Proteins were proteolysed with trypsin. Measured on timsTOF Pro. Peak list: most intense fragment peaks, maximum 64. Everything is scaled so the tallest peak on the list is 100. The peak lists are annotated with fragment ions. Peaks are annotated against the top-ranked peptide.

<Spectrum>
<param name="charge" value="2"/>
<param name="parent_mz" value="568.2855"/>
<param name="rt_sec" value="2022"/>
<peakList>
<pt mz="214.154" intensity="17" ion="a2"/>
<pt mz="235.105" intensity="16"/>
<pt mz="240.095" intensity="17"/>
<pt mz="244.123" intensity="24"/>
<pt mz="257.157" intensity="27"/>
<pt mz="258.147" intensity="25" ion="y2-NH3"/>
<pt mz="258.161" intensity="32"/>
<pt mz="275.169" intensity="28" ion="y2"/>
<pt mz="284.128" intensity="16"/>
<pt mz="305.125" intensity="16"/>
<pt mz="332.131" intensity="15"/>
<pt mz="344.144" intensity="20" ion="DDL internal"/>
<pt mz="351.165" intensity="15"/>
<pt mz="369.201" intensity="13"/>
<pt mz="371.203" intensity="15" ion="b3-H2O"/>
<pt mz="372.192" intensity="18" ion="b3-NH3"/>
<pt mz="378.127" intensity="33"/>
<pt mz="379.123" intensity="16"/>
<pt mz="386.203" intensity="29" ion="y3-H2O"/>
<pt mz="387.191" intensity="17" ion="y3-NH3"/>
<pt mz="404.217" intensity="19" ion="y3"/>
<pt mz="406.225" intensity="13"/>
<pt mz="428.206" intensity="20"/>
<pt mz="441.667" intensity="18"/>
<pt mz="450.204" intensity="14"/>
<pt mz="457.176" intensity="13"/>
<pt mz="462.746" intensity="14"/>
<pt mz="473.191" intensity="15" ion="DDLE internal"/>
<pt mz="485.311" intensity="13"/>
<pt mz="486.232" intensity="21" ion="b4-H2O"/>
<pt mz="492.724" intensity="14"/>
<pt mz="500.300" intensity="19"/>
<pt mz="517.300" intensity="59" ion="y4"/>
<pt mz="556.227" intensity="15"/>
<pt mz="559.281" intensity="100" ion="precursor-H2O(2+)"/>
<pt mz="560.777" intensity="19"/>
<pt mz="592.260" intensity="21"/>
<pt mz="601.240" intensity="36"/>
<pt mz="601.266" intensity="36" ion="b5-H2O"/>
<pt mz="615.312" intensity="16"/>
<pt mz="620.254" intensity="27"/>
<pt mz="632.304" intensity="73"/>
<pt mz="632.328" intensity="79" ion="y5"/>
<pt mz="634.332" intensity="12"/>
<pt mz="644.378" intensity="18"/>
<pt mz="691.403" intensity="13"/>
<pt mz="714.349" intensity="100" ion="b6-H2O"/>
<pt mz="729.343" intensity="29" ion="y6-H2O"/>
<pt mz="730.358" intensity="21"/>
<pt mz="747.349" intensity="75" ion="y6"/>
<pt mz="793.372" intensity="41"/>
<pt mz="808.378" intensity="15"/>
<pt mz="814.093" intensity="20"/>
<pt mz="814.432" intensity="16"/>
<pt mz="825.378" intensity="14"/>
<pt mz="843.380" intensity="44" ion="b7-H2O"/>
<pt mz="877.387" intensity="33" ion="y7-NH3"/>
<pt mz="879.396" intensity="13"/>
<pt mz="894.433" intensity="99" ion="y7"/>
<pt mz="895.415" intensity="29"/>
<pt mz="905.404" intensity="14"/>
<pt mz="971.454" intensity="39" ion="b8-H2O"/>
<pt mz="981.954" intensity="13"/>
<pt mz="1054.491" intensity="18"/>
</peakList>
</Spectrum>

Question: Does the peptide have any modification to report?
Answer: No modifications to list.

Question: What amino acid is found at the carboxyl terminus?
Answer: Lysine, symbol K.

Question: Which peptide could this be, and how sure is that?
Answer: QLFDDLEQK [0.99]

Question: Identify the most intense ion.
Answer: The signal at m/z 714.349 corresponds to b6-H2O, namely the first 6 residues (QLFDDL), charge 1+ after loss of water.

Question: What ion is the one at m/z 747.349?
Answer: The peak at m/z 747.349 is the ion y6, which here means the last 6 residues (DDLEQK), charge 1+.

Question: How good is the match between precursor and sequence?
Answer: Calc. m/z 568.2851, error +0.7 ppm.